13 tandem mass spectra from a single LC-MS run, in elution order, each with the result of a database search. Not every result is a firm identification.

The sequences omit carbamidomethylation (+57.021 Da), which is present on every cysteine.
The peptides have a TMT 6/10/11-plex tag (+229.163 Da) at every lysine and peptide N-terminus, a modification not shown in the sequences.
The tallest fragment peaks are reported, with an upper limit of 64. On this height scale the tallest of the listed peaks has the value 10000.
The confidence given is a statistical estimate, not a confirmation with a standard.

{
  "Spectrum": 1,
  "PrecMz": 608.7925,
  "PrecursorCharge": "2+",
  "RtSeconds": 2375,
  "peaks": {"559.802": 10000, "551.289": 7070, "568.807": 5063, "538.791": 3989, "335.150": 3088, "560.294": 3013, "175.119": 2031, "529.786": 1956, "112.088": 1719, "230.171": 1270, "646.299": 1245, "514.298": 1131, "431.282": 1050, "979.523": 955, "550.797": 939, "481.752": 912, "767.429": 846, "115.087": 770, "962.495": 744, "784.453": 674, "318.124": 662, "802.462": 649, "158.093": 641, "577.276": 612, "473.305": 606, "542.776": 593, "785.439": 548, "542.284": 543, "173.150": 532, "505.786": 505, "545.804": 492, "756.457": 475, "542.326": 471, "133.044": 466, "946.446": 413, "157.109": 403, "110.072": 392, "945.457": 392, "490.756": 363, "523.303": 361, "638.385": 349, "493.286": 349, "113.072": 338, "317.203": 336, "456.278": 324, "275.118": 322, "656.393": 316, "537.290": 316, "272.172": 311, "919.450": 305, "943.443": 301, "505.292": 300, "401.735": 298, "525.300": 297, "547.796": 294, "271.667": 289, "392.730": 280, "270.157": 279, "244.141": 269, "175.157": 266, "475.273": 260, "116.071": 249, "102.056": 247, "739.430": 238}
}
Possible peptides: {"SRS[+79.9663]LECR": "confident"}
Assigned peaks: 559.802 p-H3PO4++ | 335.150 y2 | 175.119 y1 | 112.088 R-NH3 immonium | 230.171 tag ion | 646.299 y5-H3PO4 | 784.453 b5-H3PO4 | 318.124 y2-NH3 | 158.093 y1-NH3 | 577.276 y4 | 473.305 b2 | 542.326 b3-H3PO4 | 133.044 C(cam) immonium | 157.109 y1-H2O | 317.203 b1 | 456.278 b2-NH3 | 392.730 b5-H3PO4++ | 102.056 E immonium

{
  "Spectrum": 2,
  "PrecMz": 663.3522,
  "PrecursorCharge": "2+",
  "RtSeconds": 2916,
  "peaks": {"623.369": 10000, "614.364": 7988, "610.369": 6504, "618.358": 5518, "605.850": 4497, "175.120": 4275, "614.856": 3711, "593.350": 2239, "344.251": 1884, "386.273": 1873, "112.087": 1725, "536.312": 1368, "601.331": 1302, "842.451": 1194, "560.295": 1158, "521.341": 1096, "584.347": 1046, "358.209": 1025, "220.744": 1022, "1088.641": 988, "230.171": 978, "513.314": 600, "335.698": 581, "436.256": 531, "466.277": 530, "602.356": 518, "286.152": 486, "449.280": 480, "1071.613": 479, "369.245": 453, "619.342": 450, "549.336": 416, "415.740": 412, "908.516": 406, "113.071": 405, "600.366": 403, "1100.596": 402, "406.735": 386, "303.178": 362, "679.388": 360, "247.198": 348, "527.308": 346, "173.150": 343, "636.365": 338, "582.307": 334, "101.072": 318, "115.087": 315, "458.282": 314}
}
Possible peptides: {"RYS[+79.9663]PPIQR": "confident"}
Assigned peaks: 614.364 p-H3PO4++ | 610.369 y5 | 618.358 b3-H3PO4 | 175.120 y1 | 386.273 b1 | 112.087 R-NH3 immonium | 842.451 y7-H3PO4 | 521.341 a2 | 358.209 b4-H3PO4++ | 230.171 tag ion | 513.314 y4 | 436.256 internal PPIQ | 286.152 y2-NH3 | 549.336 b2 | 406.735 b5-H3PO4++ | 303.178 y2 | 679.388 y6-H3PO4 | 527.308 b7-H3PO4++ | 101.072 Q immonium

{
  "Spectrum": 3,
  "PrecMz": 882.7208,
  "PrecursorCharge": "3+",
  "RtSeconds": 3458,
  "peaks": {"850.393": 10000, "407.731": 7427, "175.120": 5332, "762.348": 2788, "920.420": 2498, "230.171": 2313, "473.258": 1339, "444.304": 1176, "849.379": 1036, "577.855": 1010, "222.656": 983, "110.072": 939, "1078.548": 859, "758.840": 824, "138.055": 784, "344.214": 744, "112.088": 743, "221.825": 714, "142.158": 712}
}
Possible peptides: {"NESSDSALGDSES[+79.9663]EDTGPDIRR": "possible", "NESSDSALGDS[+79.9663]ESEDTGPDIRR": "possible"}
The fragments leave the site open.
Assigned peaks under the best match: 850.393 y16-H3PO4++ | 407.731 y7++ | 175.120 y1 | 762.348 b5 | 920.420 b7 | 230.171 tag ion | 473.258 b2 | 444.304 y3 | 849.379 b6 | 222.656 y3++ | 344.214 b1 | 112.088 R-NH3 immonium

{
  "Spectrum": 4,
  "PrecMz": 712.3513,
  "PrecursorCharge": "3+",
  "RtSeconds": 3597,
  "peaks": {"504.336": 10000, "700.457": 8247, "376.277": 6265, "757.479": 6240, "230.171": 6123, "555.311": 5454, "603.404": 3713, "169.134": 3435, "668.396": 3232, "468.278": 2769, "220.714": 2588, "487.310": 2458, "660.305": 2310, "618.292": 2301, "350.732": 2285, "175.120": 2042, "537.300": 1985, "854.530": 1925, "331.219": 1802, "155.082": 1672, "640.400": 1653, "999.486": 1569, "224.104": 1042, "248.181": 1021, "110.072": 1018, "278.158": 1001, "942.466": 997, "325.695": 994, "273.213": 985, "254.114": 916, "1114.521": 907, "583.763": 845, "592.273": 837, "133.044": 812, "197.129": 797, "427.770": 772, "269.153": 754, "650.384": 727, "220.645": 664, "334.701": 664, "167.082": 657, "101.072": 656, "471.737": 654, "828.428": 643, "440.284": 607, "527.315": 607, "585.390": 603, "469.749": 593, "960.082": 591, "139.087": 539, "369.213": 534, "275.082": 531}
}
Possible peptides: {"THSLCNGDS[+79.9663]PGPVQK": "confident"}
Assigned peaks: 504.336 y2 | 700.457 y4 | 376.277 y1 | 757.479 y5 | 230.171 tag ion | 555.311 b3 | 603.404 y3 | 169.134 internal PV-CO | 668.396 b4 | 468.278 b2 | 487.310 y2-NH3 | 350.732 y4++ | 537.300 b3-H2O | 854.530 y6 | 331.219 b1 | 155.082 internal PG | 640.400 a4 | 999.486 b7 | 110.072 H immonium | 278.158 b3++ | 942.466 b6 | 325.695 b4-H2O++ | 1114.521 b8 | 592.273 b9-H3PO4++ | 133.044 C(cam) immonium | 197.129 internal PV | 427.770 y6++ | 269.153 b3-H2O++ | 650.384 b4-H2O | 334.701 b4++ | 101.072 Q immonium | 471.737 b6++ | 828.428 b5 | 440.284 a2 | 527.315 a3 | 585.390 y3-H2O | 275.082 internal CN

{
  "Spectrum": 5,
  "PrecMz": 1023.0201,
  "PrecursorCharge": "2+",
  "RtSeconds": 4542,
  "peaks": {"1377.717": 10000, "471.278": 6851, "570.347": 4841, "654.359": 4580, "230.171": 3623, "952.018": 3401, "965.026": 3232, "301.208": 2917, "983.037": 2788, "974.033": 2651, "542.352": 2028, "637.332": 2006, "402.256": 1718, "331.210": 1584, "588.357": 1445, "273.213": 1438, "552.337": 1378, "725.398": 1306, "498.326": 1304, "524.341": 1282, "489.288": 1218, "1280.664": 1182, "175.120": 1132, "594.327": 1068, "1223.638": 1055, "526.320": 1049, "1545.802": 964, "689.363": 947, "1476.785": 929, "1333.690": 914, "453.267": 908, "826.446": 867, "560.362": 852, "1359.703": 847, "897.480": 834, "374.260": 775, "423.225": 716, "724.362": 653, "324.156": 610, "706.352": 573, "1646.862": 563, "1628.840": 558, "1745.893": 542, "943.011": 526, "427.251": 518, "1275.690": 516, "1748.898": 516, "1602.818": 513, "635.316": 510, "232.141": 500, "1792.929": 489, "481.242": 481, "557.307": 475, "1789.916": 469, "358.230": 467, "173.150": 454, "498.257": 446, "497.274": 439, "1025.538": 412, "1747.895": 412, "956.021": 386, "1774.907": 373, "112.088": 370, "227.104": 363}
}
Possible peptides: {"ATS[+79.9663]VPGPTQATAPPEVGR": "confident"}
Assigned peaks: 1377.717 y14 | 471.278 b3-H3PO4 | 570.347 b4-H3PO4 | 654.359 y6 | 230.171 tag ion | 301.208 b1 | 974.033 p-H3PO4++ | 637.332 y6-NH3 | 402.256 b2 | 331.210 y3 | 273.213 a1 | 725.398 y7 | 1280.664 y13 | 175.120 y1 | 1223.638 y12 | 1545.802 y16-H3PO4 | 689.363 y14++ | 1476.785 y15 | 826.446 y8 | 1359.703 y14-H2O | 897.480 y9 | 374.260 a2 | 423.225 internal PPEV | 324.156 internal PPE | 1646.862 y17-H3PO4 | 232.141 y2 | 481.242 internal PGPTQ | 557.307 y5 | 1025.538 y10 | 112.088 R-NH3 immonium | 227.104 internal PE

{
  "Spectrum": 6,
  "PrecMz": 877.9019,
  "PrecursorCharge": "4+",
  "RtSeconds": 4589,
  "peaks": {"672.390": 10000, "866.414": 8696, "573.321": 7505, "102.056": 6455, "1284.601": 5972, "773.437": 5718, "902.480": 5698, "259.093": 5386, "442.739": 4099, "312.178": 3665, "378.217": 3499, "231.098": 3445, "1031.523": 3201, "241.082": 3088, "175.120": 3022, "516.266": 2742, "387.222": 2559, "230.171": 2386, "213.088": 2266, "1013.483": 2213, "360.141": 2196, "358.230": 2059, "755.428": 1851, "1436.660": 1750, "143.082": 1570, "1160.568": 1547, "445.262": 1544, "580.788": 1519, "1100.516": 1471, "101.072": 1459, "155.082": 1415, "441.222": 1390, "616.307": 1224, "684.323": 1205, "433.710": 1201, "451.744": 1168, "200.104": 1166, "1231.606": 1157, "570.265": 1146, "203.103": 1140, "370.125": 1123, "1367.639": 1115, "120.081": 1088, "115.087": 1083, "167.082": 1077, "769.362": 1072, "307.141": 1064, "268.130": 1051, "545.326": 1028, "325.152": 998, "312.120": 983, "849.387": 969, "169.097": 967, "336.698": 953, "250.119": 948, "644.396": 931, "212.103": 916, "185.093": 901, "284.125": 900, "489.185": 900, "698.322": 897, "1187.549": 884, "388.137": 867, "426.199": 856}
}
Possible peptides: {"QSQVTEEEAAAAQTEGPST[+79.9663]PSSFPAQEEHR": "confident"}
Assigned peaks: 672.390 b4 | 866.414 y7 | 573.321 b3 | 102.056 E immonium | 1284.601 y11 | 773.437 b5 | 902.480 b6 | 259.093 internal EE | 312.178 y2 | 231.098 internal TE | 1031.523 b7 | 241.082 internal EE-H2O | 175.120 y1 | 230.171 tag ion | 213.088 internal TE-H2O | 1013.483 y8 | 360.141 internal TEE | 358.230 b1 | 755.428 b5-H2O | 143.082 internal AA | 1160.568 b8 | 445.262 b2 | 1100.516 y9 | 101.072 Q immonium | 155.082 internal GP | 441.222 y3 | 684.323 y12-H3PO4++ | 433.710 y7++ | 200.104 internal AQ | 1231.606 b9 | 570.265 y4 | 203.103 internal TE-CO | 370.125 internal EEE-H2O | 1367.639 y12-H3PO4 | 120.081 F immonium | 115.087 internal AA-CO | 167.082 internal PS-H2O | 769.362 y6 | 545.326 a3 | 849.387 y7-NH3 | 169.097 internal PA | 644.396 a4 | 185.093 internal PS | 284.125 internal EGP | 489.185 internal TEEE | 698.322 y5 | 1187.549 y10 | 388.137 internal EEE | 426.199 internal PAQE

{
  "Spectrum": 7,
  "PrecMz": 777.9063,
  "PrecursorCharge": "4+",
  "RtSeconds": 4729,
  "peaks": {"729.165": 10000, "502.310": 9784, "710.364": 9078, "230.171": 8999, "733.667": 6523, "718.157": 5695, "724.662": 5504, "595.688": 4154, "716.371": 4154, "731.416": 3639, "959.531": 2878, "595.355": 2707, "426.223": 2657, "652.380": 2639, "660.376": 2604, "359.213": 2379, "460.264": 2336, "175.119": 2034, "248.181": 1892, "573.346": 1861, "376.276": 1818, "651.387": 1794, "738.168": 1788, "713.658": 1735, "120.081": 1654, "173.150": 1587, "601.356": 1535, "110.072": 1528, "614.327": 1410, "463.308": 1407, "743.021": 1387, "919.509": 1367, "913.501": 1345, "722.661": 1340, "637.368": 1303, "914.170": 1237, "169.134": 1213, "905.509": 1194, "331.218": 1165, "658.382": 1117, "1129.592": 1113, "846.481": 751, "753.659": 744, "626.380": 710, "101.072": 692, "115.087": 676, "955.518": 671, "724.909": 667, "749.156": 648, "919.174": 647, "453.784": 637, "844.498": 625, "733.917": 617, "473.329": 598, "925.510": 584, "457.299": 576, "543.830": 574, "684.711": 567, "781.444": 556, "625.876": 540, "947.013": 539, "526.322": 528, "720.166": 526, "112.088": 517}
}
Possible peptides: {"ETISAIDTS[+79.9663]PKENT[+79.9663]PVRSTSK": "probable", "ETISAIDT[+79.9663]SPKENT[+79.9663]PVRSTSK": "unlikely"}
The fragments leave the site open.
Assigned peaks under the best match: 502.310 y7++ | 230.171 tag ion | 731.416 b5 | 959.531 b7 | 660.376 b4 | 359.213 b1 | 460.264 b2 | 573.346 b3 | 376.276 y1 | 651.387 y4 | 601.356 internal KEN | 463.308 y2 | 331.218 a1 | 1129.592 b9-H3PO4 | 453.784 y6++ | 844.498 b6 | 543.830 y8-H3PO4++ | 112.088 R-NH3 immonium

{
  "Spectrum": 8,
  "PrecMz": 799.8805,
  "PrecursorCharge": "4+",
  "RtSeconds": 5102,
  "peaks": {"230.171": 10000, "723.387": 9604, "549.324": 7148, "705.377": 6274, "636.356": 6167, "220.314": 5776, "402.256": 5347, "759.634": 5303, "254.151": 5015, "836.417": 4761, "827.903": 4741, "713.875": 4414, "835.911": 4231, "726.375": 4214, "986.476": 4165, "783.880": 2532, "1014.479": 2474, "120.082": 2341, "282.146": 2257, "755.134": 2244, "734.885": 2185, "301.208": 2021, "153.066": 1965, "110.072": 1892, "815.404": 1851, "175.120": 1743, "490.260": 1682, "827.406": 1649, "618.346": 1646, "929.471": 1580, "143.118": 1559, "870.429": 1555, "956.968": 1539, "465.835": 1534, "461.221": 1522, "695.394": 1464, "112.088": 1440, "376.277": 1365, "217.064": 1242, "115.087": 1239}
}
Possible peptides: {"ATFSSM[+15.9949]SGLDSVSDSGEGRGS[+79.9663]PLREVSR": "possible", "ATFSSM[+15.9949]SGLDSVSDS[+79.9663]GEGRGSPLREVSR": "unlikely", "ATFSSM[+15.9949]SGLDSVSDSGEGRGSPLREVS[+79.9663]R": "unlikely"}
The fragments leave the site open.
Assigned peaks under the best match: 230.171 tag ion | 723.387 b5 | 549.324 b3 | 705.377 b5-H2O | 636.356 b4 | 402.256 b2 | 836.417 y16-H3PO4++ 13C | 835.911 y16-H3PO4++ | 986.476 y19-H3PO4++ | 783.880 y14++ | 1014.479 b8 | 120.082 F immonium | 734.885 y14-H3PO4++ | 301.208 b1 | 175.120 y1 | 490.260 y4 | 618.346 b4-H2O | 870.429 b6 | 695.394 a5 | 112.088 R-NH3 immonium

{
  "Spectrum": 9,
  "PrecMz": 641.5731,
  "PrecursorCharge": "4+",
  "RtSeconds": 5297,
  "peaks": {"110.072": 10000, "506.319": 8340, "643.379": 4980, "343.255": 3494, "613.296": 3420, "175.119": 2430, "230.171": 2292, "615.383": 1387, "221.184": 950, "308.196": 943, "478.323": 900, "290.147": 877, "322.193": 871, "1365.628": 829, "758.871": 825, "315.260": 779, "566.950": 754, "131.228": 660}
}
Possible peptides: {"LYHLPPPSVGPHSTAS[+79.9663]PPEDR": "likely", "LYHLPPPSVGPHS[+79.9663]TASPPEDR": "unlikely", "LYHLPPPSVGPHST[+79.9663]ASPPEDR": "unlikely", "LYHLPPPS[+79.9663]VGPHSTASPPEDR": "unlikely"}
The fragments leave the site open.
Assigned peaks under the best match: 110.072 H immonium | 506.319 b2 | 643.379 b3 | 343.255 b1 | 613.296 y5 | 175.119 y1 | 230.171 tag ion | 615.383 a3 | 308.196 internal LPP | 478.323 a2 | 290.147 y2 | 322.193 b3++ | 315.260 a1

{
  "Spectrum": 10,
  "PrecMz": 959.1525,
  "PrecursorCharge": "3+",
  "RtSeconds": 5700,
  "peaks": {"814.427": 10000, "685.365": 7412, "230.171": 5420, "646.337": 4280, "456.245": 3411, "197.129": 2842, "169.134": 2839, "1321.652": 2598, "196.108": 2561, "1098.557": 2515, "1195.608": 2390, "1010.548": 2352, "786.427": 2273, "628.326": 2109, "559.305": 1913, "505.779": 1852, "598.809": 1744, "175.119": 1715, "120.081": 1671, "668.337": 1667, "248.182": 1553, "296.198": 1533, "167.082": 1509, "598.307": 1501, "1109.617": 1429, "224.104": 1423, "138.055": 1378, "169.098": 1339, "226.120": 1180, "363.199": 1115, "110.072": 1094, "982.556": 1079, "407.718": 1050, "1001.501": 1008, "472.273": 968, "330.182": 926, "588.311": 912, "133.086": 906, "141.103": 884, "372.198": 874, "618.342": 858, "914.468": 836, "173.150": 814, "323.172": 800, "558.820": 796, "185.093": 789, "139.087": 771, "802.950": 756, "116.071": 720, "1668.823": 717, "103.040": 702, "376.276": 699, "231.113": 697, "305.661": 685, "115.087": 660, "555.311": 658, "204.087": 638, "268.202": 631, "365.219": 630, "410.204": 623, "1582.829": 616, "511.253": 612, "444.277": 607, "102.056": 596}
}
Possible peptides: {"GGGASSPAPVVFTVGS[+79.9663]PPSGATPPQSTR": "confident"}
Assigned peaks: 814.427 b8 | 685.365 y6 | 230.171 tag ion | 646.337 b6 | 197.129 internal PV | 169.134 internal PV-CO | 1321.652 y14-H3PO4 | 1098.557 y11 | 1195.608 y12 | 1010.548 b10 | 786.427 a8 | 628.326 b6-H2O | 559.305 b5 | 598.809 y12++ 13C | 175.119 y1 | 120.081 F immonium | 668.337 y6-NH3 | 296.198 internal PVV | 167.082 internal SP-H2O | 598.307 y12++ | 1109.617 b11 | 169.098 internal PA | 226.120 internal PQ | 363.199 y3 | 982.556 a10 | 1001.501 y10 | 472.273 b4 | 588.311 y5 | 141.103 internal PA-CO | 618.342 a6 | 914.468 y9 | 323.172 internal PPQ | 185.093 internal SP | 1668.823 y17-H3PO4 | 365.219 internal PAPV | 410.204 internal PPQS | 511.253 internal PPQST | 444.277 a4

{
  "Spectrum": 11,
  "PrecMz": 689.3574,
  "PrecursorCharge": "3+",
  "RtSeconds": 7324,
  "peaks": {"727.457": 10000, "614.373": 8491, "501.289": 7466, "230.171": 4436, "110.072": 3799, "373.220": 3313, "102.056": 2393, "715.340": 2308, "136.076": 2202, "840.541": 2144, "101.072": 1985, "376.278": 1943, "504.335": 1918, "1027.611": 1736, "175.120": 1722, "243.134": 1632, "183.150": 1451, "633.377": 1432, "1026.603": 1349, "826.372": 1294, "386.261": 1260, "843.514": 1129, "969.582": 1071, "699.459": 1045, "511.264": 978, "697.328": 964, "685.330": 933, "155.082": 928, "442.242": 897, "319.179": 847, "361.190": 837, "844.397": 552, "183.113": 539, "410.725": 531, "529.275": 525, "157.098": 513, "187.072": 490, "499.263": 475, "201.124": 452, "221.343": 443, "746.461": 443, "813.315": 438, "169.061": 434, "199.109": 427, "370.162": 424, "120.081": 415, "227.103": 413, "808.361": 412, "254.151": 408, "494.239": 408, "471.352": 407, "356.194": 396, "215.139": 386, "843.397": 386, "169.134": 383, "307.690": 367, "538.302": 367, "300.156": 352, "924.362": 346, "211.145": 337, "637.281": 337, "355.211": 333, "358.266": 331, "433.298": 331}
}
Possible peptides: {"GVDLLLEGVQGESS[+79.9663]PTR": "probable"}
Assigned peaks: 727.457 b5 | 614.373 b4 | 501.289 b3 | 230.171 tag ion | 373.220 y3 | 102.056 E immonium | 715.340 y7-H3PO4 | 840.541 b6 | 101.072 Q immonium | 1027.611 b8 13C | 175.120 y1 | 243.134 internal LE | 1026.603 b8 | 386.261 b2 | 969.582 b7 | 699.459 a5 | 442.242 y4-H3PO4 | 529.275 y5-H3PO4 | 157.098 internal GV | 187.072 internal EG | 813.315 y7 | 169.061 internal EG-H2O | 199.109 internal PT | 356.194 y3-NH3 | 215.139 internal LE-CO | 843.397 y8-H3PO4 | 300.156 internal LEG | 355.211 y3-H2O | 358.266 a2

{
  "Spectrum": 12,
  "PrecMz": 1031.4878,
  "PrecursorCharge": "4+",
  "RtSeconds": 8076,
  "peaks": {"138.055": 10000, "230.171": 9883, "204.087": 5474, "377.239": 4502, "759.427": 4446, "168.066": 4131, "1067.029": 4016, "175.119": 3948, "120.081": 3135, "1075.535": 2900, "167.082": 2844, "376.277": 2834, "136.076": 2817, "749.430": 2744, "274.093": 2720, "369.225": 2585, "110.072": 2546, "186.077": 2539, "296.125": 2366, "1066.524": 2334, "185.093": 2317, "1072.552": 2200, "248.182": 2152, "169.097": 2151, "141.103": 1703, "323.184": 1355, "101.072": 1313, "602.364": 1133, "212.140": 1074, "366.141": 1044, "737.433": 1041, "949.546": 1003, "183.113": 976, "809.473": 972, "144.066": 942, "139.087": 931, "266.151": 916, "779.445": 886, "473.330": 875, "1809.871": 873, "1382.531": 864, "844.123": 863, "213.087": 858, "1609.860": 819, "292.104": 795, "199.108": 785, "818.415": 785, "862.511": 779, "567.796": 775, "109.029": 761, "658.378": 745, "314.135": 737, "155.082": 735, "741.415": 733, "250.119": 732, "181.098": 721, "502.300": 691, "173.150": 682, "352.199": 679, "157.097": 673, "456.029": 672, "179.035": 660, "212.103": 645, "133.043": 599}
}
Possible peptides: {"FPPSTPSEVLS[+79.9663]PTEDPRS[+79.9663]PPACSSSSSSLFSAVVAR": "unlikely", "FPPSTPSEVLS[+79.9663]PT[+79.9663]EDPRSPPACSSSSSSLFSAVVAR": "unlikely", "FPPSTPSEVLS[+79.9663]PTEDPRSPPACSSSSS[+79.9663]SLFSAVVAR": "unlikely", "FPPSTPSEVLS[+79.9663]PTEDPRSPPACSSSS[+79.9663]SSLFSAVVAR": "unlikely"}
The fragments leave the site open.
Assigned peaks under the best match: 230.171 tag ion | 377.239 b1 | 759.427 b5 | 1067.029 y21-H3PO4++ 13C | 175.119 y1 | 120.081 F immonium | 749.430 y7 | 296.125 internal PSE-H2O | 1066.524 y21-H3PO4++ | 1072.552 b8 | 602.364 y6 | 949.546 y9 | 266.151 internal PPA | 1809.871 y18 | 862.511 y8 | 658.378 b4 | 314.135 internal PSE | 741.415 b5-H2O | 133.043 C(cam) immonium

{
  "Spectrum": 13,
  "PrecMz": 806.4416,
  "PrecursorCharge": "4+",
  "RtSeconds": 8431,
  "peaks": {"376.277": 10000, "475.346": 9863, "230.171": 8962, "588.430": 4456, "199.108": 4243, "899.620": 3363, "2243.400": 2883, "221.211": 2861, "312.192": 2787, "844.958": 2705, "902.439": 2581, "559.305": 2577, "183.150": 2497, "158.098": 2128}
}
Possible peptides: {"QSNVEDS[+79.9663]PEKTCSIPIPTIIVK": "likely", "QSNVEDSPEKTCS[+79.9663]IPIPTIIVK": "unlikely", "QSNVEDSPEKT[+79.9663]CSIPIPTIIVK": "unlikely"}
The fragments leave the site open.
Assigned peaks under the best match: 376.277 y1 | 475.346 y2 | 230.171 tag ion | 588.430 y3 | 199.108 internal PT | 899.620 y6 | 312.192 internal IPT | 902.439 b6 | 559.305 b3

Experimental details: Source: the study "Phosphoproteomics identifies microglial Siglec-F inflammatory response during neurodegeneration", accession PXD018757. The sample was obtained from Mus musculus. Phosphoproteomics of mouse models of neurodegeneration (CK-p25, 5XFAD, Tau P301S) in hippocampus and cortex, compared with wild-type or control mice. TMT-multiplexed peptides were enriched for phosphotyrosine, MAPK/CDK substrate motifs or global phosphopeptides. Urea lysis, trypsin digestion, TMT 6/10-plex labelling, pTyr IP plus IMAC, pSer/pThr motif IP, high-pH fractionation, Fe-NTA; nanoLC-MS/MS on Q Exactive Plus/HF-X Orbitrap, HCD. Conditions of this sample: method: TMT labelled, phosphopeptide enrichment, LC-MS/MS. The digest was prepared with trypsin. Tandem mass spectra were obtained by HCD.